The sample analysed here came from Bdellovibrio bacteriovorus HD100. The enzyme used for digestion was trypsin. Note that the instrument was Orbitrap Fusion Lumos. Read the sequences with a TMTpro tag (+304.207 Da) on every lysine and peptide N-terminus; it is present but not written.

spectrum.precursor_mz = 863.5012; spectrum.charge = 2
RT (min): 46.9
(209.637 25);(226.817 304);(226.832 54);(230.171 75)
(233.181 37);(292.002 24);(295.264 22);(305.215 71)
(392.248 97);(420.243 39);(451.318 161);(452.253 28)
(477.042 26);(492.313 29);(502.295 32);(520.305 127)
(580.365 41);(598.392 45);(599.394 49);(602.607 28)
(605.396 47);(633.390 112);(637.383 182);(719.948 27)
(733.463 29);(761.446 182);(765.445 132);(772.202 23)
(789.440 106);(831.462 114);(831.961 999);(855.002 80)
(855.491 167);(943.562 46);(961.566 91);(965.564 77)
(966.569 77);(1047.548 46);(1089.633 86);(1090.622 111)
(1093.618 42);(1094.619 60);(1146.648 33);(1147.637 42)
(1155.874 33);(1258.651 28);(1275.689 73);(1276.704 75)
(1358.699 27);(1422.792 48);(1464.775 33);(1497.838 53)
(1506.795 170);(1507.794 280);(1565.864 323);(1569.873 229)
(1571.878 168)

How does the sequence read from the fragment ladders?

A neutral mass of 1724.988 Da follows from the precursor at m/z 863.5012 with charge 2+.

Reading from the C-terminal end, the y series starts at water plus a proton (19.018):
y1 451.318: +432.300 = K(+304.21)
y2 580.365: +129.047 = E
y3 637.383: +57.018 = G
y4 765.445: +128.062 = Q
y6 965.564: +200.119 = perhaps L/I + S, or T + V (order unknown)
y7 1093.618: +128.054 = Q
Final y -> MH+: 632.38 = residues left unassigned

Take a proton (1.007) as the start and read the b series from the N-terminus:
b1 392.248: +391.241 = S with the terminal +304.21
b2 520.305: +128.057 = Q
b3 633.390: +113.085 = L/I
b4 761.446: +128.056 = Q
b6 961.566: +200.120 = perhaps L/I + S, or T + V (order unknown)
b7 1089.633: +128.067 = Q
b8 1146.648: +57.015 = G
b9 1275.689: +129.041 = E
From the last b ion to the whole peptide (MH+, less water): 432.30 = K(+304.21)

Together the steps give SQLQ[gap 200.120]QGEK, with each open stretch written as its mass. Read L as L or I.

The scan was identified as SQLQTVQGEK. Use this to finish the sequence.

200.120 Da is TV, whose residues add up to 200.116.
Total: 1724.992 Da calculated, 1724.988 Da from the precursor.

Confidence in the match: near certain
Fragment matches:
* 305.215 = whole tag
* 392.248 = b_1
* 451.318 = y_1
* 492.313 = a_2
* 502.295 = b_2-H2O
* 520.305 = b_2
* 580.365 = y_2
* 605.396 = a_3
* 633.390 = b_3
* 637.383 = y_3
* 761.446 = b_4
* 765.445 = y_4
* 855.002 = p-NH3^2
* 943.562 = b_6-H2O
* 961.566 = b_6
* 965.564 = y_6
* 966.569 = y_6 iso1
* 1089.633 = b_7
* 1093.618 = y_7
* 1146.648 = b_8
* 1258.651 = b_9-NH3
* 1275.689 = b_9